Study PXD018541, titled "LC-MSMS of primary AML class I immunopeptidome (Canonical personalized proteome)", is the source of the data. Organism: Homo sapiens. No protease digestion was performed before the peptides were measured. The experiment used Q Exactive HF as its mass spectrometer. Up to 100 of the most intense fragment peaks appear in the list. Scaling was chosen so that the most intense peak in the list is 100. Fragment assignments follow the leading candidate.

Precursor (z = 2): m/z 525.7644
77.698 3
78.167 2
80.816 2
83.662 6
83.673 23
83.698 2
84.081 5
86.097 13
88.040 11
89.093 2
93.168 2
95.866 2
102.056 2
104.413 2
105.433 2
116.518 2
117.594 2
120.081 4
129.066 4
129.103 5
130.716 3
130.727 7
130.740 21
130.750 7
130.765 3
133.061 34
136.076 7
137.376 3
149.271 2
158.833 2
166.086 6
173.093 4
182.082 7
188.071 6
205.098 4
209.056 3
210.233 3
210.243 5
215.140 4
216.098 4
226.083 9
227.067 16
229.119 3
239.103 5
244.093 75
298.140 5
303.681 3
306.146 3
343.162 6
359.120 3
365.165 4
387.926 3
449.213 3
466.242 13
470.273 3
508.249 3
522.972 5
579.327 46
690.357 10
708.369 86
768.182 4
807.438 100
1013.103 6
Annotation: 182.08: y1; 239.10: y2; 466.24: y4; 579.33: y5; 708.37: y6; 807.44: y7; 244.09: b2; 343.16: b3; 449.21: y4-NH3; 690.36: y6-H2O; 226.08: b2-H2O; 227.07: b2-NH3; 88.04: a1; 216.10: a2; 129.07: internal AG; 229.12: internal VE; 470.27: internal ELRA; 86.10: imm. L/I; 102.06: imm. E; 136.08: imm. Y
Call: DQVELRAGY (confidence 99%)
Explained intensity: 66%
Bond coverage: 6 of 8
Source protein: Granulocyte colony-stimulating factor receptor (CSF3R, Q99062)
Location: 113-121
Measured neutral mass: 1049.514 Da
Residues the ladder does not order: D1-Q2, R6-A7